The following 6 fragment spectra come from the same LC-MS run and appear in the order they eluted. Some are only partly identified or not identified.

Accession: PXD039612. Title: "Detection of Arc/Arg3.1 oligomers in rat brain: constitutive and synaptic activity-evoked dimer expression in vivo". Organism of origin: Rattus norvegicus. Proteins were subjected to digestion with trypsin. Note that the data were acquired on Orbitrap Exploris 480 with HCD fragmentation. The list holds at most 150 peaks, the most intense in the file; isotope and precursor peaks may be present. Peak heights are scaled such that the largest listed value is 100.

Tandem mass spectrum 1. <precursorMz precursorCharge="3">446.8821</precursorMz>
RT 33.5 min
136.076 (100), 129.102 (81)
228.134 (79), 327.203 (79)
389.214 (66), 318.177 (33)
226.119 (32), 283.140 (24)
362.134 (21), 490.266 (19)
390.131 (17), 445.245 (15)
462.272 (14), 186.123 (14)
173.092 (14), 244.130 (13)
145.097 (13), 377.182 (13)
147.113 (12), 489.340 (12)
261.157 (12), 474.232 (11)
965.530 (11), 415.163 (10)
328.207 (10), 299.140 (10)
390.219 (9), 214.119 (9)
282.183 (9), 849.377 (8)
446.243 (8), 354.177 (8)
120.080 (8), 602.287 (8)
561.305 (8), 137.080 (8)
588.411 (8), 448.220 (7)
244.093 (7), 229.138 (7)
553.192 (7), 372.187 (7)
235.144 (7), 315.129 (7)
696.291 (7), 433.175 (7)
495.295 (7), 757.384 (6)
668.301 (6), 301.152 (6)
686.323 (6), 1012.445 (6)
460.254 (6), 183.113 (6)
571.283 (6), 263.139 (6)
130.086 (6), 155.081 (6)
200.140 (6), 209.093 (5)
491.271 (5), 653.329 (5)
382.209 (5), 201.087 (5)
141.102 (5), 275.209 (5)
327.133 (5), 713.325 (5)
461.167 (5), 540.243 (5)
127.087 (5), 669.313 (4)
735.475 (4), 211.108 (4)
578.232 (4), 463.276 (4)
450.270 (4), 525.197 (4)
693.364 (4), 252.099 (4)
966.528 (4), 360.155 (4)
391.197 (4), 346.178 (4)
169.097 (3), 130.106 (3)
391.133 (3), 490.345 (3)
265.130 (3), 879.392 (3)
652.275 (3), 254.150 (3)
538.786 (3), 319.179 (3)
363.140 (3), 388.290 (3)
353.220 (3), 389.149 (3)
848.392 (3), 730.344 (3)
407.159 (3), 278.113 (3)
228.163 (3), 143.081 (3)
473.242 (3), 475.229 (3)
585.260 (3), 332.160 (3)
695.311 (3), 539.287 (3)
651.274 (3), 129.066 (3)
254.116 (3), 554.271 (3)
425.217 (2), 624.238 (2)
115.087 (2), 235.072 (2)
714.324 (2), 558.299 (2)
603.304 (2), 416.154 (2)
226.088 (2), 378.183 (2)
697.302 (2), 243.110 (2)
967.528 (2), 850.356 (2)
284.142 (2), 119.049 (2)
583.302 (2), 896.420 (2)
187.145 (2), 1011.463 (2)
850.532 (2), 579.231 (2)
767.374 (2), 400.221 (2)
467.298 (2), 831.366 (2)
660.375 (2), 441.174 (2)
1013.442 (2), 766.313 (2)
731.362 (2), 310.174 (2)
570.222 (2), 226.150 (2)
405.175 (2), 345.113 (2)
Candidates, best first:
#1 INVYYN[Ammonia-loss]EAAGNK (moderate)
Precursor neutral mass: 1337.624 Da
Peak labels: y(1) = 147.113, y(2) = 261.157, y(3) = 318.177, y(4) = 389.214, y(5) = 460.254, y(8) = 849.377, y(9) = 1012.445, b(2) = 228.134, b(3) = 327.203, b(4) = 490.266, b(5) = 653.329, b(7) = 879.392, y(1)-H2O = 129.102, y(1)-NH3 = 130.086, y(2)-NH3 = 244.130, y(3)-NH3 = 301.152, y(4)-NH3 = 372.187, y(6)-H2O = 571.283, y(7)-H2O = 668.301, y(8)-H2O = 831.366, b(2)-NH3 = 211.108, b(3)-NH3 = 310.174, b(4)-NH3 = 473.242, a(2) = 200.140, a(4) = 462.272, int AA-CO = 115.087, int AG = 129.066, int AA = 143.081, int EA-CO = 173.092, int NV-CO = 186.123, int EA = 201.087, int NV = 214.119, int VY-CO = 235.144, int AGN = 243.110, int VY = 263.139, int YY-CO = 299.140, int YY = 327.133, int NVY = 377.182, int YN[Ammonia-loss]E = 390.131, int YN[Ammonia-loss]EA = 461.167, int NVYY = 540.243, int YYN[Ammonia-loss]E = 553.192, immonium Y = 136.076, y(1)-H2O+i = 130.106, immonium Y+i = 137.080, b(2)+i = 229.138, y(3)+i = 319.179, b(3)+i = 328.207, int NVY+i = 378.183, y(4)+i = 390.219, int YN[Ammonia-loss]E+i = 391.133, a(4)+i = 463.276, b(4)+i = 491.271, y(9)+i = 1013.442

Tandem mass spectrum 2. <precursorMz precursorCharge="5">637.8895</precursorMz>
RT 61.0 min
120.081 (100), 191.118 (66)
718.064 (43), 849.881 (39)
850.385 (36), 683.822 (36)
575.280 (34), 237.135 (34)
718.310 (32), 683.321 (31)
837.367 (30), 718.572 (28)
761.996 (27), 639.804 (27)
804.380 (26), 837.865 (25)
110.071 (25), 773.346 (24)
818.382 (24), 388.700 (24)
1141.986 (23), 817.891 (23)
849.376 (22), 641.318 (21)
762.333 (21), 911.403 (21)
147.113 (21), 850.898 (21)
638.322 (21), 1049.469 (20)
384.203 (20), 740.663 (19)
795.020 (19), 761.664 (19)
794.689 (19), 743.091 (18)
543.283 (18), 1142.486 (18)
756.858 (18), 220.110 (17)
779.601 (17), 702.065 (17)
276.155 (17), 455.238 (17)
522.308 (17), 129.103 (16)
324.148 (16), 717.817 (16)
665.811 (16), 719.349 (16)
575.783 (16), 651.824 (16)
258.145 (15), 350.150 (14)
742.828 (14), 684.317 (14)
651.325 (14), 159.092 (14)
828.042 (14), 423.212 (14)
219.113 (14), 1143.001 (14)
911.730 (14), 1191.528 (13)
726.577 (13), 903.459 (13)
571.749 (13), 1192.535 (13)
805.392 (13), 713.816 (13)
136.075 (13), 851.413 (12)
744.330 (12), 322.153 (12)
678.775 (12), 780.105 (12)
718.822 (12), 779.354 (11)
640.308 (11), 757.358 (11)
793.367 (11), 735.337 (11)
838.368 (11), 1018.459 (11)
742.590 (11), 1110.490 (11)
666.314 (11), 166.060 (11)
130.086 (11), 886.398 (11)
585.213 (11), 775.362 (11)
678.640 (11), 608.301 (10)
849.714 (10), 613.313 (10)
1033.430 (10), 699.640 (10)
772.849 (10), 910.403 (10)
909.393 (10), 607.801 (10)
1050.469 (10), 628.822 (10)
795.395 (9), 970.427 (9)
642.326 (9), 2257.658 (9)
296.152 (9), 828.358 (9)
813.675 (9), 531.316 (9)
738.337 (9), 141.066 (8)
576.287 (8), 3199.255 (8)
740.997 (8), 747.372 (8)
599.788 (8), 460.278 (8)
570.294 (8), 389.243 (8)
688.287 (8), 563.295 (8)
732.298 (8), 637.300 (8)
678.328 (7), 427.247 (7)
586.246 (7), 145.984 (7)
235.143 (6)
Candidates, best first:
#1 AFVHWYVGEGM[Oxidation]EEGEFSEAREDT[Dehydrated]AALEK (weak)
#2 AFVHWYVGEGM[Oxidation]EEGEFSEARED[Dehydrated]TAALEK (very weak)
#3 AFVHWYVGEGM[Oxidation]EEGEFSEARE[Dehydrated]DTAALEK (very weak)
From protein: Tubulin alpha chain (ENSRNOG00000070725, A0A8I6AF82); Position in protein: 363-390; Precursor neutral mass: 3184.411 Da
Peak labels for the leading candidate: y(1) = 147.113, y(2) = 276.155, y(3) = 389.243, y(4) = 460.278, y(5) = 531.316, y(10)^2 = 543.283, y(11)^2 = 607.801, y(12)^2 = 651.325, y(15)^2 = 817.891, y(19)^3 = 699.640, y(21)^2 = 1141.986, y(21)^3 = 761.664, y(22)^2 = 1191.528, y(22)^3 = 794.689, b(2) = 219.113, b(4) = 455.238, b(5) = 641.318, b(6) = 804.380, b(7) = 903.459, b(24)^3 = 909.393, y(1)-H2O = 129.103, y(1)-NH3 = 130.086, y(2)-H2O = 258.145, a(2) = 191.118, a(4) = 427.247, int FVH = 384.203, int VHW = 423.212, immonium H = 110.071, immonium F = 120.081, immonium Y = 136.075, immonium W = 159.092, y(11)^2+i = 608.301, b(5)+i = 642.326, y(12)^2+i = 651.824, y(21)^3+i = 761.996, y(21)^3+2i = 762.333, y(22)^3+i = 795.020, y(21)^2+i = 1142.486

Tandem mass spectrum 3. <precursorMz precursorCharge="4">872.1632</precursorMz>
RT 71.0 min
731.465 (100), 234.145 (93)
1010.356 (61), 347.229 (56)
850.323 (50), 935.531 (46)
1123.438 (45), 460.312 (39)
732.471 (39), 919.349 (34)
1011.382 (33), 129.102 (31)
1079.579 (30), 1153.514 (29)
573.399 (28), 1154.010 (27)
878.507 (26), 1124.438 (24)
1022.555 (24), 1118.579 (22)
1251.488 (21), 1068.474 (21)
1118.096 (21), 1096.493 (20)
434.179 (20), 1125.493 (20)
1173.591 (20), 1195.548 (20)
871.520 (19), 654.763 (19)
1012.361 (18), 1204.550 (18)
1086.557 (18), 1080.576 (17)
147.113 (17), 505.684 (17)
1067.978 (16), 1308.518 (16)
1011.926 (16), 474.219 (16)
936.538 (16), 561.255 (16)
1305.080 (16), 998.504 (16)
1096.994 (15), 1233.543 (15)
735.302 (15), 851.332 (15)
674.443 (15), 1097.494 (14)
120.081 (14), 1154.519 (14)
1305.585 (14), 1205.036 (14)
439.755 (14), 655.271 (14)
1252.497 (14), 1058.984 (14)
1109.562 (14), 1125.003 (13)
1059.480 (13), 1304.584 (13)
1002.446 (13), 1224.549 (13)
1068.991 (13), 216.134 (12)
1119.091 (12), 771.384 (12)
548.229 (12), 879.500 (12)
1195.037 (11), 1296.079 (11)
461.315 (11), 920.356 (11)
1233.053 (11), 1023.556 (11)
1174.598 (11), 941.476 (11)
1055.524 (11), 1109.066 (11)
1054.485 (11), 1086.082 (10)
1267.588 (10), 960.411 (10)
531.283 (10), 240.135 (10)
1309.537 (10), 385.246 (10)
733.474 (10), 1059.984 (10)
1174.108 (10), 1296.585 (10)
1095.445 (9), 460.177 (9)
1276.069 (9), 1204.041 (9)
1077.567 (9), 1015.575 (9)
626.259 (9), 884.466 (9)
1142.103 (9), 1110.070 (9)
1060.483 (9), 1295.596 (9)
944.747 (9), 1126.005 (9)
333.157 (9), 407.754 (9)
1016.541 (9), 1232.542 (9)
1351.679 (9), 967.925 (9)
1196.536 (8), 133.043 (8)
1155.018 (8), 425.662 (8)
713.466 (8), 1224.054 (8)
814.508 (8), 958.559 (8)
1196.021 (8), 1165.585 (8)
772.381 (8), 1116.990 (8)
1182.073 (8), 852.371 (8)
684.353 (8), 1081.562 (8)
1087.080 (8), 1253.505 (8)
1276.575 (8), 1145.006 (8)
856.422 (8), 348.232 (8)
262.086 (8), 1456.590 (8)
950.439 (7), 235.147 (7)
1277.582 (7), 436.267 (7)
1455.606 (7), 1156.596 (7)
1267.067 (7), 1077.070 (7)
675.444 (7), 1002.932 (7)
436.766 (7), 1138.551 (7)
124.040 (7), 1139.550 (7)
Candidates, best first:
#1 KESESC[Propionamide]DC[Carbamidomethyl]LQGFQLTHSLGGGTGSGM[Oxidation]GTLLISK (moderate)
Precursor neutral mass: 3484.624 Da
Peak labels: y(1) = 147.113, y(2) = 234.145, y(3) = 347.229, y(4) = 460.312, y(5) = 573.399, y(6) = 674.443, y(7) = 731.465, y(8) = 878.507, y(8)^2 = 439.755, y(9) = 935.531, y(10) = 1022.555, y(11) = 1079.579, y(15) = 1351.679, y(23)^2 = 1118.096, b(4) = 474.219, b(5) = 561.255, b(6) = 735.302, b(7) = 850.323, b(7)^2 = 425.662, b(8) = 1010.356, b(8)^2 = 505.684, b(9) = 1123.438, b(10) = 1251.488, b(10)^2 = 626.259, b(11) = 1308.518, b(11)^2 = 654.763, b(12) = 1455.606, b(16)^2 = 967.925, b(18)^2 = 1067.978, b(19)^2 = 1096.493, b(20)^2 = 1125.003, b(21)^2 = 1153.514, b(22)^2 = 1204.041, b(23)^2 = 1232.542, b(24)^2 = 1276.069, b(25)^2 = 1304.584, y(1)-H2O = 129.102, y(2)-H2O = 216.134, y(7)-H2O = 713.466, y(8)-CH4SO = 814.508, y(8)-CH4SO^2 = 407.754, y(9)-CH4SO = 871.520, y(10)-CH4SO = 958.559, y(11)-CH4SO = 1015.575, y(11)-H2O^2 = 531.283, y(23)-CH4SO^2 = 1086.082, y(23)-H2O^2 = 1109.066, y(24)-NH3^2 = 1173.591, b(2)-H2O = 240.135, b(17)-H2O^2 = 1002.446, b(17)-NH3^2 = 1002.932, b(18)-H2O^2 = 1058.984, b(21)-NH3^2 = 1145.006, b(22)-H2O^2 = 1195.037, b(23)-NH3^2 = 1224.054, b(24)-H2O^2 = 1267.067, b(25)-NH3^2 = 1296.079, a(9) = 1095.445, int SC[Propionamide] = 262.086, int QGF = 333.157, int GTLL = 385.246, immonium F = 120.081, immonium C(cam) = 133.043, y(2)+i = 235.147, y(3)+i = 348.232, y(4)+i = 461.315, y(6)+i = 675.444, y(7)+i = 732.471, y(7)+2i = 733.474, b(7)+i = 851.332, y(9)+i = 936.538, y(10)+i = 1023.556, b(18)-H2O^2+i = 1059.480, b(18)-H2O^2+2i = 1059.984, b(18)-H2O^2+3i = 1060.483, b(18)^2+i = 1068.474, y(11)+i = 1080.576, b(19)^2+i = 1096.994, b(19)^2+2i = 1097.494, y(23)-H2O^2+i = 1109.562, y(23)-H2O^2+2i = 1110.070, b(9)+i = 1124.438, b(21)^2+i = 1154.010, b(21)^2+2i = 1154.519, b(21)^2+3i = 1155.018, b(22)-H2O^2+i = 1195.548, b(22)^2+i = 1204.550, b(23)-NH3^2+i = 1224.549, b(23)^2+i = 1233.053, b(10)+i = 1252.497, b(10)+2i = 1253.505, b(24)^2+i = 1276.575, b(25)-NH3^2+i = 1296.585, b(25)^2+i = 1305.080, b(25)^2+2i = 1305.585

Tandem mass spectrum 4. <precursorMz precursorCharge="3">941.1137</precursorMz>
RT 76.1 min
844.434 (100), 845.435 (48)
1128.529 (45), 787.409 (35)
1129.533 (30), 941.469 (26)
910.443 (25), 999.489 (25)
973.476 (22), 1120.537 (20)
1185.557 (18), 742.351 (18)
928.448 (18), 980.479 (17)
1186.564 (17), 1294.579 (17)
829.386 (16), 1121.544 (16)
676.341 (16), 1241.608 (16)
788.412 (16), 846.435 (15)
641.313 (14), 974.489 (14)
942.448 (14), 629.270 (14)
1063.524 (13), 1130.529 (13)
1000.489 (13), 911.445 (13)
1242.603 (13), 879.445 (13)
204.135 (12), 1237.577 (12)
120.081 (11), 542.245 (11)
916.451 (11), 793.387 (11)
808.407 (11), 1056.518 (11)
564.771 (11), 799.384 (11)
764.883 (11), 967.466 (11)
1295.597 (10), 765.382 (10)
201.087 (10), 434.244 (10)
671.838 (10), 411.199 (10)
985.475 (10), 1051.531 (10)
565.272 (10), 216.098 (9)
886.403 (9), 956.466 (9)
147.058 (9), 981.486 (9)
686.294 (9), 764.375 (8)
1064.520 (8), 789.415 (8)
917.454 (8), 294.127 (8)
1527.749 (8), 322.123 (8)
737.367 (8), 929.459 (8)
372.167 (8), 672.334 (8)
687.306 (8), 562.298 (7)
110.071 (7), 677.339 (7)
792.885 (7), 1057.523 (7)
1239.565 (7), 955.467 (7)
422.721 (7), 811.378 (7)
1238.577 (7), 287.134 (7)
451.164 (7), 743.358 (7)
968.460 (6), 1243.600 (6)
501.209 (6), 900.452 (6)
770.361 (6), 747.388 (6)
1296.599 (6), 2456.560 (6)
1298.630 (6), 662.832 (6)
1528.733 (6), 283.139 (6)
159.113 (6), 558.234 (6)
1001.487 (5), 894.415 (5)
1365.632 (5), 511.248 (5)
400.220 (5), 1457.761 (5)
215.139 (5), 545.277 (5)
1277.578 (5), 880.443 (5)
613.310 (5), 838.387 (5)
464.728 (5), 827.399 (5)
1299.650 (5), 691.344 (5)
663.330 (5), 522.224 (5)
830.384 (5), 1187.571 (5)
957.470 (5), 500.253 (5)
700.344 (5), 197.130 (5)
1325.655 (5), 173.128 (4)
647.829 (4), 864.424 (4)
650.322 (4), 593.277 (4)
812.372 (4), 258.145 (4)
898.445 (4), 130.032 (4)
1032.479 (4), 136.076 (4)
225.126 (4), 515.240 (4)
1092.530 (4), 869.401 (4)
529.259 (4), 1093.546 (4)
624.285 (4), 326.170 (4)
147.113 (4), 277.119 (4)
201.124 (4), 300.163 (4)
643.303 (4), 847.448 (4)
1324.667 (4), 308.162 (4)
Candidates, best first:
#1 AYHEQLTVAEITNAC[Carbamidomethyl]FEPANQMVK[Carbamidomethyl] (very weak)
Precursor neutral mass: 2820.319 Da
Peak labels: y(1) = 204.135, y(3) = 434.244, y(4) = 562.298, y(5) = 676.341, y(6) = 747.388, y(7) = 844.434, y(7)^2 = 422.721, y(8) = 973.476, y(9) = 1120.537, b(3) = 372.167, b(4) = 501.209, b(5) = 629.270, b(6) = 742.351, y(4)-NH3 = 545.277, y(7)-NH3 = 827.399, y(8)-H2O = 955.467, b(21)-H2O^2 = 1185.557, int PAN = 283.139, int TNA = 287.134, int ITNA = 400.220, int PANQ = 411.199, int YHEQ = 558.234, immonium H = 110.071, immonium F = 120.081, immonium Y = 136.076, y(5)+i = 677.339, b(6)+i = 743.358, y(7)+i = 845.435, y(7)+2i = 846.435, y(9)+i = 1121.544

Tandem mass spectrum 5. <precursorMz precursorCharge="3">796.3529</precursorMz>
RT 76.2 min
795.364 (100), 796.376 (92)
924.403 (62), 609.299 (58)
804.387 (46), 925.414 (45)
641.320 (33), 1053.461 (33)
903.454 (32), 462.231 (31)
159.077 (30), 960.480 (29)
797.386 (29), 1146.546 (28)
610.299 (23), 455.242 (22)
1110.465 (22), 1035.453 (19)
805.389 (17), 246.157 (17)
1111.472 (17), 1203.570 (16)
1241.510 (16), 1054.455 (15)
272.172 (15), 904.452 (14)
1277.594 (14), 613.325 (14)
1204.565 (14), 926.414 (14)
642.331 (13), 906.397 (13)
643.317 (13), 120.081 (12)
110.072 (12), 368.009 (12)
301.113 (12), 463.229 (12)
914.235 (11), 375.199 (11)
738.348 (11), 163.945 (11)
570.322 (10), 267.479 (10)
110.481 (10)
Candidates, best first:
#1 AFVHWYVGE[Carbamidomethyl]GMEEGEFSEAR (weak)
#2 AFVHWYVGEGME[Carbamidomethyl]EGEFSEAR (very weak)
Precursor neutral mass: 2386.037 Da
Peak labels for the leading candidate: y(2) = 246.157, y(3) = 375.199, y(4) = 462.231, y(5) = 609.299, y(6) = 738.348, y(8) = 924.403, y(9) = 1053.461, y(11) = 1241.510, y(17)^2 = 1035.453, b(4) = 455.242, b(5) = 641.320, b(6) = 804.387, b(7) = 903.454, b(8) = 960.480, b(9) = 1146.546, b(10) = 1203.570, y(8)-H2O = 906.397, a(5) = 613.325, int GE[Carbamidomethyl]G = 301.113, immonium H = 110.072, immonium F = 120.081, y(5)+i = 610.299, b(6)+i = 805.389, b(7)+i = 904.452, y(8)+i = 925.414, y(8)+2i = 926.414, y(9)+i = 1054.455, b(10)+i = 1204.565

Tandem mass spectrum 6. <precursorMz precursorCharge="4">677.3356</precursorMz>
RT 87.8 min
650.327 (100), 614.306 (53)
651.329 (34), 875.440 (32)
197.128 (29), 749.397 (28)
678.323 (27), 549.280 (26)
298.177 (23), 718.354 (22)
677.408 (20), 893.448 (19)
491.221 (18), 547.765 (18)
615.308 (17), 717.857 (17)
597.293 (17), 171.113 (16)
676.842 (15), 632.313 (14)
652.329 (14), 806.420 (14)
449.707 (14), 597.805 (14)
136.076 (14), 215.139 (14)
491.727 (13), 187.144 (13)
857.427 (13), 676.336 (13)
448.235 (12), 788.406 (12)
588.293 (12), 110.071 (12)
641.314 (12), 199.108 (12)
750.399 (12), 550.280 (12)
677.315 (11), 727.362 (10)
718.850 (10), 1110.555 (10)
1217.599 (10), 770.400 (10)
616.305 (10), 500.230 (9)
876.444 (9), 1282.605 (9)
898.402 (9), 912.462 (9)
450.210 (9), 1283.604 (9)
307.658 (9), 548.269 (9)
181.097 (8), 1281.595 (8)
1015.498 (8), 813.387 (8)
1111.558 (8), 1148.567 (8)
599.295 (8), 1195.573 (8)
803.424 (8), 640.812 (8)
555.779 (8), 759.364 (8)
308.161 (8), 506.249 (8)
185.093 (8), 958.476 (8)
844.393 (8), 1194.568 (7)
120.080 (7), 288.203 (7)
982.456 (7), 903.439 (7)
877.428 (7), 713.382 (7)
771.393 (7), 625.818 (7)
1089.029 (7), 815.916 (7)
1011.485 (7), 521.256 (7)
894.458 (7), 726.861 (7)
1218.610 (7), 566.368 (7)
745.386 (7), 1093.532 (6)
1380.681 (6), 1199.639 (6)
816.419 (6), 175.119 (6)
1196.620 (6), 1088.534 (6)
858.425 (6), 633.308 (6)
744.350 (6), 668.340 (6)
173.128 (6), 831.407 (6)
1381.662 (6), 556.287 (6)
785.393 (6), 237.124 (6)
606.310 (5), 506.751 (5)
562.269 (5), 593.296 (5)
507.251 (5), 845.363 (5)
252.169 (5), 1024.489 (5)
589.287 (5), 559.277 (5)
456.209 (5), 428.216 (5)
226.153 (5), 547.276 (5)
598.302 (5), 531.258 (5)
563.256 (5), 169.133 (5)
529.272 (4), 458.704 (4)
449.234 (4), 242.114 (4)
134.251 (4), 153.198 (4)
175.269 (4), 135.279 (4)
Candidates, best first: unassigned
Precursor neutral mass: 2705.313 Da